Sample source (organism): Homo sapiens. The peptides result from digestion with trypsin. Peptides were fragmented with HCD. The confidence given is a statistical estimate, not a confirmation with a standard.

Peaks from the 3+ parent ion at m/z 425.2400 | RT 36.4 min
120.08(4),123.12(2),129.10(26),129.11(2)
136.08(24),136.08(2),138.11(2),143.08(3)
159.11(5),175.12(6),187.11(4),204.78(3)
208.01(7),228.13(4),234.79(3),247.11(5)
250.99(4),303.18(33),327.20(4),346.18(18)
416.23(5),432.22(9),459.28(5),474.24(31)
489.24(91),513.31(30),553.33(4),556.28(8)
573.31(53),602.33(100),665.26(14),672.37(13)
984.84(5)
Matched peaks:
ion	m/z
y1	175.12
internal VQ	228.13
b2	247.11
y2	303.18
internal VVQ	327.20
b3	346.18
y3	432.22
b4	474.24
y4	489.24
b5-NH3	556.28
b5	573.31
y5	602.33
b6	672.37
Ranking: {"M(+15.99)VVQVVIGEQR": 0.90}
Formula: C54H96N16O17S
Precursor mass error: +9.5 ppm